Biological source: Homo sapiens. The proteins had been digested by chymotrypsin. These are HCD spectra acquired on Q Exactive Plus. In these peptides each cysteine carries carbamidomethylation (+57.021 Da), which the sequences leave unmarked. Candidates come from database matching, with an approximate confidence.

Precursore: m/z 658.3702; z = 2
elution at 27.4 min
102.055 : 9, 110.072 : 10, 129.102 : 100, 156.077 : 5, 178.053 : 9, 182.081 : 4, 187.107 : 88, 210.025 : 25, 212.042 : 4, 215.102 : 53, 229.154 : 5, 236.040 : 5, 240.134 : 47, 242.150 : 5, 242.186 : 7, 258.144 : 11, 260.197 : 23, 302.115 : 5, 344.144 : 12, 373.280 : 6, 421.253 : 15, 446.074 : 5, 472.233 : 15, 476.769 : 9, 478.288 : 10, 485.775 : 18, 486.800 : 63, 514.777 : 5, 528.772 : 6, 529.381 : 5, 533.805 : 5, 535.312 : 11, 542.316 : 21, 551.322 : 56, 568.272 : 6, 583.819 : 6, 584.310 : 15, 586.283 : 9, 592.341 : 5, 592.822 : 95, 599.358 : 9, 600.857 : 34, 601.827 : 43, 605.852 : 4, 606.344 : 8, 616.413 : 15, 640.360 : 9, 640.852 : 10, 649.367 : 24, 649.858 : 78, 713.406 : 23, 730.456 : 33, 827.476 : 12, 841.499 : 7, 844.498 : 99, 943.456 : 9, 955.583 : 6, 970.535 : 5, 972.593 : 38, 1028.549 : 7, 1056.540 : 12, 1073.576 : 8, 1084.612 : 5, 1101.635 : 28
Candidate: DVEKNNSRIKL, probability 99%
PTMs: none; Calculated monoisotopic mass: 1314.7256 Da; Precursor error: +0.2 ppm; Bond coverage: 10 of 10; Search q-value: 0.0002; Order not fixed by the main ion series: none
Labelled peaks: 844.498 [y7] | 592.822 [b10^2] | 187.107 [a2] | 649.858 [parent-17^2] | 486.800 [y8^2] | 551.322 [y9^2] | 215.102 [b2] | 240.134 [internal-EK-18] | 972.593 [y8] | 600.857 [y10^2] | 730.456 [y6] | 1101.635 [y9] | 649.367 [parent-18^2] | 260.197 [y2] | 542.316 [y9-18^2] | 584.310 [b10-17^2] | 616.413 [y5] | 1056.540 [b9] | 344.144 [b3] | 827.476 [y7-17] | 258.144 [internal-EK] | 478.288 [y8-17^2] | 586.283 [b5] | 102.055 [imm. E] | 943.456 [b8] | 1028.549 [a9] | 242.186 [y2-18] | 528.772 [b9^2] | 568.272 [b5-18] | 583.819 [b10-18^2] | 373.280 [y3] | 592.341 [y10-17^2] | 529.381 [y4] | 1084.612 [y9-17]